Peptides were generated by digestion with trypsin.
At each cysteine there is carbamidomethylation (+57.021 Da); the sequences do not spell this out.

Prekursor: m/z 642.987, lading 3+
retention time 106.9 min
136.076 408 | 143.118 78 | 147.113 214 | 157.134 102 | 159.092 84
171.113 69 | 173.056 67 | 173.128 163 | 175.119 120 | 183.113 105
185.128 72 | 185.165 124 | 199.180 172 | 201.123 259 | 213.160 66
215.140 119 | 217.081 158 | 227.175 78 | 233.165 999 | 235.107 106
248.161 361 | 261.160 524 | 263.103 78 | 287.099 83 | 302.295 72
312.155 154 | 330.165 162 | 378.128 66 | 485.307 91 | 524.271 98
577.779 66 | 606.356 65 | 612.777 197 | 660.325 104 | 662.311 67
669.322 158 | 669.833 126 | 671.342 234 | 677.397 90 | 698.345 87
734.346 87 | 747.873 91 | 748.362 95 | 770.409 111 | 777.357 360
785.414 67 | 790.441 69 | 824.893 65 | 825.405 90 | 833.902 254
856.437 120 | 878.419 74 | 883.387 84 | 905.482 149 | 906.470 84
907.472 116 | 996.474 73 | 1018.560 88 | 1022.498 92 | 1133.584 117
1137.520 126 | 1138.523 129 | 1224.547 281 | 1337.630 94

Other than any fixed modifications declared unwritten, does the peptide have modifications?
Nope.

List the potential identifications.
FLLSELSDDHVFFETK [near certain, 99%]

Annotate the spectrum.
  147.113 y1
  248.161 y2
  524.271 y4
  671.342 y5
  770.409 y6
  907.472 y7
  1022.498 y8
  1137.520 y9
  1224.547 y10
  612.777 y10++
  1337.630 y11
  669.322 y11++
  777.357 y13++
  833.902 y14++
  261.160 b2
  790.441 b7
  660.325 y11-H2O++
  824.893 y14-H2O++
  233.165 a2
  173.128 int LS-CO
  183.113 int LS-H2O
  199.180 int LL-CO
  201.123 int LS
  217.081 int SE
  227.175 int LL
  312.155 int LSE-H2O
  330.165 int LSE
  1138.523 y9 13C

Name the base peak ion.
Identity of m/z 233.165: a2 - the first 2 residues (FL), charge 1+, minus CO.

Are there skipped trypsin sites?
No missed sites.

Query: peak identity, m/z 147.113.
The signal at m/z 147.113 corresponds to y1, namely the last residue (K), charge 1+.